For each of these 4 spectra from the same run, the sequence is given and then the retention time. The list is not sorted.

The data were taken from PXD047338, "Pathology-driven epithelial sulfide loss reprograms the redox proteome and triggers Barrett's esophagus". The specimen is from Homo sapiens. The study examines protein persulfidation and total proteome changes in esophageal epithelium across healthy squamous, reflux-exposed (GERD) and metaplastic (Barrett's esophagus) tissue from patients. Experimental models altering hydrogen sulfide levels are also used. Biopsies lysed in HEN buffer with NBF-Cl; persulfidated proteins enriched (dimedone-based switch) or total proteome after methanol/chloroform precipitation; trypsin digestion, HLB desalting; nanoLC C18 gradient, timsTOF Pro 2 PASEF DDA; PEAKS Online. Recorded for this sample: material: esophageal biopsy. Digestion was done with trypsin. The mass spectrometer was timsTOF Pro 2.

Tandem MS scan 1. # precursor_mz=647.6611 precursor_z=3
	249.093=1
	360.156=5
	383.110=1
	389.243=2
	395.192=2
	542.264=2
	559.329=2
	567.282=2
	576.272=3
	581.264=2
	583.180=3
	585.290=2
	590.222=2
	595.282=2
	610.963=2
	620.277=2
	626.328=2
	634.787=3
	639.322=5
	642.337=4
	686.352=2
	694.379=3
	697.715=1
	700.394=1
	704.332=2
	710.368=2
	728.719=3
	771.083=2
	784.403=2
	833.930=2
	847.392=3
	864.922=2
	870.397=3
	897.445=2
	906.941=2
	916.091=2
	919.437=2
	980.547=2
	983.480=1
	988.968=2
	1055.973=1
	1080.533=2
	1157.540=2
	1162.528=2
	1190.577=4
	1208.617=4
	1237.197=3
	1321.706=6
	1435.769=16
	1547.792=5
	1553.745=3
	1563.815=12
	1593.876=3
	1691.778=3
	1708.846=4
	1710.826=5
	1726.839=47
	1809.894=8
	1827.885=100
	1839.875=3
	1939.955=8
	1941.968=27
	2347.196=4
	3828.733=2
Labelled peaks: 389.243 = y(3), 710.368 = y(6), 1208.617 = y(10), 1321.706 = y(11), 1435.769 = y(12), 1563.815 = y(13), 1726.839 = y(14), 1827.885 = y(15), 620.277 = b(5), 847.392 = b(7), 1708.846 = y(14)-H2O, 1809.894 = y(15)-H2O, 360.156 = b(3)-H2O
Suggested sequence: ITM[Dioxidation]QNLNDRLASYLEK (good)
RT (min): 77.0

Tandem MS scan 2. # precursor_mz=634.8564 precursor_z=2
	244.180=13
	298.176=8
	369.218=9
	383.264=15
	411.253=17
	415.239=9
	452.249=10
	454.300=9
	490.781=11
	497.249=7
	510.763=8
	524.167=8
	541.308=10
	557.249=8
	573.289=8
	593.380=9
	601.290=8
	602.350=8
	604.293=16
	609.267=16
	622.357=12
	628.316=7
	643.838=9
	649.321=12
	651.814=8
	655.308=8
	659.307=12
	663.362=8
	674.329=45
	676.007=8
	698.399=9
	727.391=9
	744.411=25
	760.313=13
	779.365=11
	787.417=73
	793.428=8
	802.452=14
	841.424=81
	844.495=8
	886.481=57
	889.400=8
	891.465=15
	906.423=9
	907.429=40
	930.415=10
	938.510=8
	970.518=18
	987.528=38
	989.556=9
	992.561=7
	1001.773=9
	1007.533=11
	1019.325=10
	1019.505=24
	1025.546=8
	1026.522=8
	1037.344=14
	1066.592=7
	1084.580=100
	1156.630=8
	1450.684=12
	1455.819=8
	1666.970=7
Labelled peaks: 573.289 = y(5), 674.329 = y(6), 787.417 = y(7), 886.481 = y(8), 987.528 = y(9), 1084.580 = y(10), 1025.546 = b(10), 1007.533 = b(10)-H2O, 298.176 = int. PTV
Suggested sequence: IAPTVLTDVDPK (firm)
RT (min): 65.9

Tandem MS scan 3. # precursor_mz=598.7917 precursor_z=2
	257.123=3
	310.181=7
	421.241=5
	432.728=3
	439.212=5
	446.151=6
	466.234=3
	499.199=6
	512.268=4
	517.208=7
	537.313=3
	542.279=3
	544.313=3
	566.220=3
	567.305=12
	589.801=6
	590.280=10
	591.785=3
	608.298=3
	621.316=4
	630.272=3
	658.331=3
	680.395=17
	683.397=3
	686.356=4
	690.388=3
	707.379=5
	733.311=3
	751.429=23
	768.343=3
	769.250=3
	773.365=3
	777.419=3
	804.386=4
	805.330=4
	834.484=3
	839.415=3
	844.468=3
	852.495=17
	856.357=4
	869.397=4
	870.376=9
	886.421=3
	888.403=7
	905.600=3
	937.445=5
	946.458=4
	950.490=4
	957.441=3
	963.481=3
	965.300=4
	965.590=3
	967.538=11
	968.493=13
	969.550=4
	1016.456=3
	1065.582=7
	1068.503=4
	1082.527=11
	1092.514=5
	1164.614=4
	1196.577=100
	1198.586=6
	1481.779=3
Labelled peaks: 310.181 = y(2), 439.212 = y(3), 567.305 = y(4), 680.395 = y(5), 751.429 = y(6), 852.495 = y(7), 1082.527 = y(9), 446.151 = b(4), 630.272 = b(6), 834.484 = y(7)-H2O, 950.490 = y(8)-NH3, 869.397 = b(8)-H2O, 870.376 = b(8)-NH3, 590.280 = prec-NH3++, 1196.577 = prec
Suggested sequence: NDDTALKEYK (firm)
RT (min): 43.7

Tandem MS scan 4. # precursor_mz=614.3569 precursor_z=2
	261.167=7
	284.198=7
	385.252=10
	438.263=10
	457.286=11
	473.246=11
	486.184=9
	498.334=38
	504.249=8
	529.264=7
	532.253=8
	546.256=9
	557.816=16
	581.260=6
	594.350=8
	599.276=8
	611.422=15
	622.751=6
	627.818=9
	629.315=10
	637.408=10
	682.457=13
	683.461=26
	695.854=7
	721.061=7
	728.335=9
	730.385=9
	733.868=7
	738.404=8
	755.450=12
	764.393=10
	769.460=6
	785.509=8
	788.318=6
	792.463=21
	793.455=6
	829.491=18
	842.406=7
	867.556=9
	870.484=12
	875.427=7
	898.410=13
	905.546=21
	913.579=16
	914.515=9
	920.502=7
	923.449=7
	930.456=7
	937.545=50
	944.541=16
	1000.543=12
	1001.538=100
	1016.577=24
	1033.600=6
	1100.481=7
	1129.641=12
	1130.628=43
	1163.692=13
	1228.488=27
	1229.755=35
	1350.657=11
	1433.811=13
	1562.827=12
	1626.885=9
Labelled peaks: 385.252 = y(3), 498.334 = y(4), 611.422 = y(5), 682.457 = y(6), 829.491 = y(7), 1001.538 = y(9), 557.816 = y(10)++, 284.198 = b(3), 546.256 = b(5), 730.385 = b(7), 937.545 = y(9)-CH4SO, 599.276 = b(6)-H2O
Suggested sequence: LIGN[Deamidated]M[Oxidation]ALLPIR (firm)
RT (min): 90.2